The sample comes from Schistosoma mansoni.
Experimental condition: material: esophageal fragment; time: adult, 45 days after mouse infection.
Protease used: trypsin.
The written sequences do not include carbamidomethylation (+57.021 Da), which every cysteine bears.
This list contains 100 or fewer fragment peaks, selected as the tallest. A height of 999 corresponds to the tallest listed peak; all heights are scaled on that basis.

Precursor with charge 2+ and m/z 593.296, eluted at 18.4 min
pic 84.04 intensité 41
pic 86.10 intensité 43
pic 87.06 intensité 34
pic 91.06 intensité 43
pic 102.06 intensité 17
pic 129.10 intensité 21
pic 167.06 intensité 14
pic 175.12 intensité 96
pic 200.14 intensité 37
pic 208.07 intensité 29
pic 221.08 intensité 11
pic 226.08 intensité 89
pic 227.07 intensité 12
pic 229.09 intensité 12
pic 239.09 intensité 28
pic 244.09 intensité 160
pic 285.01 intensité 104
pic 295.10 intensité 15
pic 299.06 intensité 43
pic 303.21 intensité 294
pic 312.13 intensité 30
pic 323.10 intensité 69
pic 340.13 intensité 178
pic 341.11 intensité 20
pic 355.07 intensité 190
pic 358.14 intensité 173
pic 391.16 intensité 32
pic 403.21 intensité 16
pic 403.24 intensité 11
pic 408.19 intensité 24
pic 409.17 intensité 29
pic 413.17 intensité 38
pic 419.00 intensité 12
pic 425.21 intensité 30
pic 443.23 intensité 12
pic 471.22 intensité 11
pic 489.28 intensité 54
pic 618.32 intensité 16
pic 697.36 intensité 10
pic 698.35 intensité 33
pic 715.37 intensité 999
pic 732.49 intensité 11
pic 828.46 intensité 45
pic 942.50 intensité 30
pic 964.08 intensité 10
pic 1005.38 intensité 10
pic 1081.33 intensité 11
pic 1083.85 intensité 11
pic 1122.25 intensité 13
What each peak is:
  175.12 y1
  303.21 y2
  489.28 y4
  618.32 y5
  715.37 y6
  828.46 y7
  942.50 y8
  244.09 b2
  358.14 b3
  471.22 b4
  697.36 y6-H2O
  698.35 y6-NH3
  226.08 b2-H2O
  227.07 b2-NH3
  340.13 b3-H2O
  341.11 b3-NH3
  102.06 a1
  443.23 a4
  229.09 int(NN)
  413.17 int(PEAD)
  84.04 imm E-H2O
  86.10 imm L/I
  87.06 imm N
Rank 1: ENNIPEADKR
Confidence: 99%
Not ruled out: none in contention
Chemical formula: C48H80N16O19 | Matched intensity: 74% | Cleavages seen: 7 of 9 | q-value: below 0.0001 | From protein: NADH dehydrogenase [ubiquinone] 1 beta subcomplex subunit 11, mitochondrial (G4LZR0) | Protein positions: 51-60 | Protein's organism: Schistosoma mansoni | Precursor neutral mass: 1184.577 Da